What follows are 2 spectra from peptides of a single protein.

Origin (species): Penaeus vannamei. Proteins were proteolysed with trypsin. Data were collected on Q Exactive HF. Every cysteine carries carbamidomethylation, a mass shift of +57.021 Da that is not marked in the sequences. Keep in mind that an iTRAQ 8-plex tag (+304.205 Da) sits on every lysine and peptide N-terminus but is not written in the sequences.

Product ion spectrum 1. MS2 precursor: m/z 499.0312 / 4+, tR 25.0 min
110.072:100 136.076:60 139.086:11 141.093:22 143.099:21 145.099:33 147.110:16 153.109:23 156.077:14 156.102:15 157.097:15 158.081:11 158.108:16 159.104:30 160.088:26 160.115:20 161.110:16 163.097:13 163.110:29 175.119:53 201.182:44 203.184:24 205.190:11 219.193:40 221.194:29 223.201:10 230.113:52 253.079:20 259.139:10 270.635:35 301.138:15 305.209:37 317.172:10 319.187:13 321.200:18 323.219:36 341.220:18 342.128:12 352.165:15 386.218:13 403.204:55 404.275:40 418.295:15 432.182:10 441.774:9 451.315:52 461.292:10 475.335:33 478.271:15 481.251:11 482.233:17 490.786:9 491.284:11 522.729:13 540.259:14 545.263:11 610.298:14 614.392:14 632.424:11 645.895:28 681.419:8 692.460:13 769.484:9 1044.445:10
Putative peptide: VLKPEDYHGGNR (99%)
Ion assignments: 110.072 [Imm-H]; 136.076 [Imm-Y]; 175.119 [y1]; 270.635 [y5^2+]; 342.128 [PED internal]; 352.165 [y6^2+]; 403.204 [y4]; 404.275 [b1]; 475.335 [b3^2+]; 522.729 [y9^2+]; 540.259 [y5]; 645.895 [b6^2+]; 1044.445 [y9]

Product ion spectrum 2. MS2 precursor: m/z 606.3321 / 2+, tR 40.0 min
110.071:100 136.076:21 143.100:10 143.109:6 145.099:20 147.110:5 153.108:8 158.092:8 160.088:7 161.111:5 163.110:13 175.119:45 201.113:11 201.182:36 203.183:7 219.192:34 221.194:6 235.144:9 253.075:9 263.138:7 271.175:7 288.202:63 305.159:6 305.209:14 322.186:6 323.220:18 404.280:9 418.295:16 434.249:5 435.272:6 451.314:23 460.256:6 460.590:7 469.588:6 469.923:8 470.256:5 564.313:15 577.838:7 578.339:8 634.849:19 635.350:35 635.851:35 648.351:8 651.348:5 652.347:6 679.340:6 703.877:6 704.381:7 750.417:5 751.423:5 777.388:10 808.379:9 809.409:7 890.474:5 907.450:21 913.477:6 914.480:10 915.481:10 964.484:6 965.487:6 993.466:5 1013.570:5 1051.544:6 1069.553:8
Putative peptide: VEDEIFR (99%)
Ion assignments: 158.092 [y1-NH3]; 175.119 [y1]; 305.159 [y2-NH3]; 322.186 [y2]; 404.280 [b1]; 435.272 [y3]; 564.313 [y4]; 648.351 [b3]; 679.340 [y5]; 777.388 [b4]; 808.379 [y6]; 890.474 [b5]

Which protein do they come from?
5'-3' exoribonuclease (C7M84_005614, A0A423THA8).

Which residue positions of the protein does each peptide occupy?
VEDEIFR (319-325), VLKPEDYHGGNR (688-699).

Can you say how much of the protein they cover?
2% of the protein: 19 of 851 residues.